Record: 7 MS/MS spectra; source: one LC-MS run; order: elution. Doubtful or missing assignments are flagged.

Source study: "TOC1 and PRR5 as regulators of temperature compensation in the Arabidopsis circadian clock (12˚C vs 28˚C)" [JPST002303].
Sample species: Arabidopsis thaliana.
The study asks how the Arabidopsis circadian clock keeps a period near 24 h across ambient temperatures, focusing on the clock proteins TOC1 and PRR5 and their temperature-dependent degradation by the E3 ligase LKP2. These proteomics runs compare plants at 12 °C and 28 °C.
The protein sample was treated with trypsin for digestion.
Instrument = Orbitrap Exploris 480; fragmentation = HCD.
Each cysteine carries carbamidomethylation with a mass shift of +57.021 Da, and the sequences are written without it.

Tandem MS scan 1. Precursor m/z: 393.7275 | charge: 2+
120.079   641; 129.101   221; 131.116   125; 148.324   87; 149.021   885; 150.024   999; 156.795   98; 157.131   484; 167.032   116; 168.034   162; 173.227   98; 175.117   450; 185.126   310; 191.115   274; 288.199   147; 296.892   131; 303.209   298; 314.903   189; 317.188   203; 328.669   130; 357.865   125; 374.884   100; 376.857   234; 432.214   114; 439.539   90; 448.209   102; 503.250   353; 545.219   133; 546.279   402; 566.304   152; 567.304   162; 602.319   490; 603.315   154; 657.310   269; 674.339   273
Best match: ALVADAAR, 99%
Molecular formula: C33H59N11O11
Precursor mass error: +1.1 ppm
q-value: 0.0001
Measured neutral mass: 785.440 Da
What each peak is: a2 157.13; y1 175.12; b2 185.13; y3 317.19; y4 432.21; y5 503.25; y6 602.32

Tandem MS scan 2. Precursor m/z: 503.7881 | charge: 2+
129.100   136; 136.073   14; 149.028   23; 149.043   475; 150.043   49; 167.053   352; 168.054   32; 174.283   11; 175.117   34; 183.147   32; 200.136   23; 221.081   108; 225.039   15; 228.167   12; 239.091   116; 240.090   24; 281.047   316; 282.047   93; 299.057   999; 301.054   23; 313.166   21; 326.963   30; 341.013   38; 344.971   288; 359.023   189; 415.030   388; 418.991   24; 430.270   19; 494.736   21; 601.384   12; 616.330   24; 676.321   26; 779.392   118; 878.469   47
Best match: KVYADAIAR, 90%
Molecular formula: C45H75N13O13
Precursor mass error: +0.9 ppm
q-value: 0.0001
Measured neutral mass: 1005.562 Da
What each peak is: imm Y 136.07; y1 175.12; b2 228.17; y4 430.27; y6 616.33; y7 779.39

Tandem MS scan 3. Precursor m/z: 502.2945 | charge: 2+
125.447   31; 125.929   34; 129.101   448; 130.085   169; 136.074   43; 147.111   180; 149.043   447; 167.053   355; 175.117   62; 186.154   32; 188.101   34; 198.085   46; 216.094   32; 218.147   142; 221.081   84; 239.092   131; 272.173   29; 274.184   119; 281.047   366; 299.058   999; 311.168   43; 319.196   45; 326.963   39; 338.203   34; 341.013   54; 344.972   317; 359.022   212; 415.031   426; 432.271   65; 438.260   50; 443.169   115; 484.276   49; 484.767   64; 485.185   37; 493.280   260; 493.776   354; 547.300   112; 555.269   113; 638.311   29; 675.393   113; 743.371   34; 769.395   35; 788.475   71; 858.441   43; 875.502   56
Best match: QSLKDLTAK, 99%
Molecular formula: C43H78N12O15
Precursor mass error: +3.5 ppm
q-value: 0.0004
Measured neutral mass: 1002.574 Da
What each peak is: y1-H2O 129.10; y1-NH3 130.09; y1 147.11; a2 188.10; b2-H2O 198.09; b2 216.09; y2 218.15; b3-H2O 311.17; y3 319.20; y6^2 338.20; y4 432.27; y8^2 438.26; p-H2O^2 493.28; p-NH3^2 493.78; y5 547.30; b5-NH3 555.27; y6 675.39; b7-NH3 769.40; y7 788.48; y8 875.50

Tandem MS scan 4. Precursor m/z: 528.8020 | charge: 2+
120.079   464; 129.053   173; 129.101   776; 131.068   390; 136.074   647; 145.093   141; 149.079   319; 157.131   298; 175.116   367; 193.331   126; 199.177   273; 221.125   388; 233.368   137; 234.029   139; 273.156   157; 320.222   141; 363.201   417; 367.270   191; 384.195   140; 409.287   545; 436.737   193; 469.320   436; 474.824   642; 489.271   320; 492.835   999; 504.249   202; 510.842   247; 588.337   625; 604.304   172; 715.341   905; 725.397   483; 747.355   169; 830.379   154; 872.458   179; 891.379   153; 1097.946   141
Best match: AIFHVLSNR, 99%
Molecular formula: C48H77N15O12
Precursor mass error: +1.7 ppm
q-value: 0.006
Measured neutral mass: 1055.589 Da
What each peak is: imm F 120.08; a2 157.13; y1 175.12; y6^2 363.20; internal FHV 384.20; y7^2 436.74; y4 489.27; y5 588.34; y6 725.40; y7 872.46

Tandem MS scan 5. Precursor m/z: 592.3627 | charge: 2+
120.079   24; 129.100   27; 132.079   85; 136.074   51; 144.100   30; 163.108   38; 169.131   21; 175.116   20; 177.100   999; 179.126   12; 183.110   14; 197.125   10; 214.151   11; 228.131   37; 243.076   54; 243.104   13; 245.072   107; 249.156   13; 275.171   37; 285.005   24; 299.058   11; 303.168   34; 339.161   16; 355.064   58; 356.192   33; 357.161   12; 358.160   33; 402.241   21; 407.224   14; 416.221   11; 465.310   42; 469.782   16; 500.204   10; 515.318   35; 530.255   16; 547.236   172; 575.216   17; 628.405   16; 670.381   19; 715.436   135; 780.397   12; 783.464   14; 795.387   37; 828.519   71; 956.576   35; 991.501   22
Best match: LNQISILVQR, 99%
Molecular formula: C52H94N16O15
Precursor mass error: +2.0 ppm
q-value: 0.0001
Measured neutral mass: 1182.711 Da
What each peak is: y1 175.12; b2 228.13; b3-NH3 339.16; b3 356.19; y3 402.24; y8-H2O^2 469.78; y4 515.32; y5 628.41; y6 715.44; y7 828.52; y8 956.58

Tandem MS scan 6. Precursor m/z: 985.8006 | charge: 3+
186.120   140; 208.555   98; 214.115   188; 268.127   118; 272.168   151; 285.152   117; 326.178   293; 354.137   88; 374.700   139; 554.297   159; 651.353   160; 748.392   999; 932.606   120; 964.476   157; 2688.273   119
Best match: NVAASQDDNIVLMNQYNTSEPPPNAPR, 60%
Measured neutral mass: 2954.380 Da
What each peak is: a2 186.12; b2 214.12; b3-NH3 268.13; y2 272.17; b3 285.15; y6^2 326.18; y7^2 374.70; y5 554.30; y6 651.35; y9 964.48

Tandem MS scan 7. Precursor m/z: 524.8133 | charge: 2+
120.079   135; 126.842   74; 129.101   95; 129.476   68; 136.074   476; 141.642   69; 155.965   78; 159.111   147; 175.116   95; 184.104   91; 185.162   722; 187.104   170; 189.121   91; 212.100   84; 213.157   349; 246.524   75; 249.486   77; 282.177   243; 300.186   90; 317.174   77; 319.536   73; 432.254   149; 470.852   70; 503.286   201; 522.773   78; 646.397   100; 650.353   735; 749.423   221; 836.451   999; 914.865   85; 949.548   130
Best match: VLSVFASLGR, 99%
Molecular formula: C48H81N13O13
Precursor mass error: +4.2 ppm
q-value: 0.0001
Measured neutral mass: 1047.612 Da
What each peak is: imm F 120.08; internal SV-CO 159.11; y1 175.12; a2 185.16; internal SV 187.10; b2 213.16; b3-H2O 282.18; b3 300.19; y4 432.25; y5 503.29; y6 650.35; y7 749.42; y8 836.45